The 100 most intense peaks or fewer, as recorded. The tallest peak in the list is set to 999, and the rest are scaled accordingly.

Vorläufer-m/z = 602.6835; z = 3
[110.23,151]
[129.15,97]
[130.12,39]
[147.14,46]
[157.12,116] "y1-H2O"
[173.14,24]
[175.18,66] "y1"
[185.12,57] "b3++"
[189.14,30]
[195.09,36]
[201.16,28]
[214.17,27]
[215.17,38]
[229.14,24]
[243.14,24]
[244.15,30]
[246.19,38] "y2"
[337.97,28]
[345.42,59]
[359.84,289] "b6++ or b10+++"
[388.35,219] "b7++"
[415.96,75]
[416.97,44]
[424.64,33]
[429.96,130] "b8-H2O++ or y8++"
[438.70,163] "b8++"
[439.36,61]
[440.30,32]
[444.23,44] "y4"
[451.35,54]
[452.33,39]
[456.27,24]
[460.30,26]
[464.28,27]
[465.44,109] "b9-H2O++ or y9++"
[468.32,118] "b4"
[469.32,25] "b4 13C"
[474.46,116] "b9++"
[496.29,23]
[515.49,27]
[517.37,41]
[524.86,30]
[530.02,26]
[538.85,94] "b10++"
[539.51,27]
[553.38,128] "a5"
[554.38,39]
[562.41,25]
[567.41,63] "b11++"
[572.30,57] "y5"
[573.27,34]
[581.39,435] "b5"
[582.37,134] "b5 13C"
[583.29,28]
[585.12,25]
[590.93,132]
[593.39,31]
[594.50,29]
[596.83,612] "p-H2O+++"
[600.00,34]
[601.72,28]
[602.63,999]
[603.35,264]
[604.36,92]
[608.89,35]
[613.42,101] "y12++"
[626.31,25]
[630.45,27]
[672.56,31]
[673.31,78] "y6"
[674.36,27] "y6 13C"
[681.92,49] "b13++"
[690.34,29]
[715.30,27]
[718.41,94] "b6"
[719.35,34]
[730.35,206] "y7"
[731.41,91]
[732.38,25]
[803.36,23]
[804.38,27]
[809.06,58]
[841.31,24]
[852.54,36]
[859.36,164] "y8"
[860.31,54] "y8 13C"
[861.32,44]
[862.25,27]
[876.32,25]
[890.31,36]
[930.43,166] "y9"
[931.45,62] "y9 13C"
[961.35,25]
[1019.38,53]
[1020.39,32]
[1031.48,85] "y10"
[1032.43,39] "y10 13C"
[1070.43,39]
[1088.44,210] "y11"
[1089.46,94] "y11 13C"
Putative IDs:
- RVIVIHGTAEGTQVVAR - 99%
Mass error: +0.8 ppm; Share of listed intensity explained: 54%; Backbone bonds with an ion: 13 of 16; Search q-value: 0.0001; Protein match: Probable cleavage and polyadenylation specificity factor subunit 2 (Cpsf100, Q9V3D6); Protein positions: 571-587; Species: Drosophila melanogaster; Residues whose order the peaks leave open: R1-I3

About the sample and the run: Species in the dataset: Drosophila melanogaster and Homo sapiens. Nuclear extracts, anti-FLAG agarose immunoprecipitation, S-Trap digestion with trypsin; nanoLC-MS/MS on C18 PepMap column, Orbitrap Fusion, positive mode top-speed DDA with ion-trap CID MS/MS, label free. The sample: strain: S2. Protein digestion was performed with trypsin. The spectra were recorded on Orbitrap Fusion. Low-resolution MS/MS; allow 0.5 m/z on fragment masses.